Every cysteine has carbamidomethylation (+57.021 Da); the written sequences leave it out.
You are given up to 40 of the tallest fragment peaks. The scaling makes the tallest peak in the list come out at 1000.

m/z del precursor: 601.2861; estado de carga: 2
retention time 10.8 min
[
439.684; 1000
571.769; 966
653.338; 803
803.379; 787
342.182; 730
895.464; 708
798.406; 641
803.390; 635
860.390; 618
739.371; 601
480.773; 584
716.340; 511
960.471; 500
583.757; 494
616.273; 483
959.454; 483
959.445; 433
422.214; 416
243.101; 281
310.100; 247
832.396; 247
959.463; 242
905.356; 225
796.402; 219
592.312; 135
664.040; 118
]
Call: NQVGSSTM[Oxidation]PHK, probability 90%
Mods: oxidation on M8
Elemental formula: C48H80N16O18S
Calculated monoisotopic mass: 1200.5557 Da
Share of listed intensity explained: 32%
Bond coverage: 4 of 10
From protein: Adenylosuccinate lyase (NEF87_003996, A0ABY6HW12)
Protein positions: 279-289
Species: Candidatus Lokiarchaeum
Measured neutral mass: 1200.558 Da
Residues the ladder does not order: N1-Q2, S6-K11
Peak annotations: y6 at 716.340; y7 at 803.379; y8 at 860.390; y9 at 959.463; b3 at 342.182; y7-CH4SO at 739.371; y9-CH4SO at 895.464

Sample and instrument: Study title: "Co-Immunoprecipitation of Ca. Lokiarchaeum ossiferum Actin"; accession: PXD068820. This one is from Candidatus Lokiarchaeum ossiferum. Digestion: trypsin. Instrument = timsTOF HT.